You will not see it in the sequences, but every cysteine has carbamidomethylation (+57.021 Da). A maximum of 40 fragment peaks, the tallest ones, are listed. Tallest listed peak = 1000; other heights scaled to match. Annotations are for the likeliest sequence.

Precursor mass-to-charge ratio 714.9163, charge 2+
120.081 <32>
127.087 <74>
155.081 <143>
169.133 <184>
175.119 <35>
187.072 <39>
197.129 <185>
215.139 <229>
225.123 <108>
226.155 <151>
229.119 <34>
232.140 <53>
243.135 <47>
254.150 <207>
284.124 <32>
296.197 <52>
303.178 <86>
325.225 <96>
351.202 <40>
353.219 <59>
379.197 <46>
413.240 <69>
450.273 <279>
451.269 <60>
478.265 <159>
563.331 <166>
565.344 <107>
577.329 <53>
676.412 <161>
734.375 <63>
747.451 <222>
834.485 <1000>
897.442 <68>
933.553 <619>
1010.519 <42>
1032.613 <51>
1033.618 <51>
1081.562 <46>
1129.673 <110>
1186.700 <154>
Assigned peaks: 175.119 = y1 +R, 232.140 = y2 +G, 303.178 = y3 +A, 563.331 = y5 +LF, 676.412 = y6 +L, 747.451 = y7 +A, 834.485 = y8 +S, 933.553 = y9 +V, 1032.613 = y10 +V, 1129.673 = y11 +P, 565.344 = y11++, 1186.700 = y12 +G, 243.135 = b2 +EL, 225.123 = b2-H2O, 379.197 = b4-H2O, 478.265 = b5-H2O, 577.329 = b6-H2O, 215.139 = a2, 127.087 = int GP-CO, 155.081 = int GP, 169.133 = int PV-CO, 197.129 = int PV, 254.150 = int GPV, 296.197 = int PVV, 353.219 = int GPVV, 120.081 = imm F, 1033.618 = y10 13C
Proposed sequence: ELGPVVSALLFAGR - confident
Mods: none; Molecular formula: C66H109N17O18; Calculated monoisotopic mass: 1427.8136 Da; Precursor mass error: +3.1 ppm; Bonds covered: 11 of 13; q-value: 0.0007; From protein: Intermembrane phospholipid transport system permease protein MlaE (C7S16_3988, A0AAW9D1C6); Precursor neutral mass: 1427.818 Da; Order not fixed by the main ion series: E1-L2, L10-F11

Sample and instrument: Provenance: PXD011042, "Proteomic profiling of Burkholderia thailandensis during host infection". The study covers Homo sapiens and Burkholderia thailandensis. Conditions of this sample: extract: total lysate (input); fraction: gel band 9. Digestion protease: trypsin. Spectrometer: Q Exactive.